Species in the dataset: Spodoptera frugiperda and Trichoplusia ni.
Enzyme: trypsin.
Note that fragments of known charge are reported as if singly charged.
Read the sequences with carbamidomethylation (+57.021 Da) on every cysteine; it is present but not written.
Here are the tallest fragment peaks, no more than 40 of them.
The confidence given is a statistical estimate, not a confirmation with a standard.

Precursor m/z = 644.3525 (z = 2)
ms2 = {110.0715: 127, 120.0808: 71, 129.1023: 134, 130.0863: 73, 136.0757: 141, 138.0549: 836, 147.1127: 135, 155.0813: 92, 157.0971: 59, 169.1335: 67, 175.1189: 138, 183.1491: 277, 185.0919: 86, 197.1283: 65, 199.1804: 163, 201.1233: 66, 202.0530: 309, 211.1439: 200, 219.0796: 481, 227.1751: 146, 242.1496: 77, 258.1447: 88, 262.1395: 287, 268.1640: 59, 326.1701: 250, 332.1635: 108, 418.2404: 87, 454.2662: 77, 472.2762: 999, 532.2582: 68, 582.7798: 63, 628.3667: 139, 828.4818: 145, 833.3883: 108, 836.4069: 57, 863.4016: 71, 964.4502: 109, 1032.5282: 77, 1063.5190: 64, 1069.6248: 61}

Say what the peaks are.
  147.11 y1
  262.14 y2
  472.28 y4
  628.37 y6
  828.48 y8
  1069.62 y10
  219.08 b2
  332.16 b3
  129.10 y1-H2O
  130.09 y1-NH3
  454.27 y4-H2O
  155.08 b2-CH4SO
  268.16 b3-CH4SO
  258.14 SIG internal
  326.17 PLD internal

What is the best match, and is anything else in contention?
AM[Oxidation]LQSIGVPLDK
ID confidence: 0.99

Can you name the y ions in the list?
y1, y2, y4, y6, y8 and y10.

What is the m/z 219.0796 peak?
The peak at m/z 219.0796 comes from b2, that is, the first 2 residues (AM), charge 1+.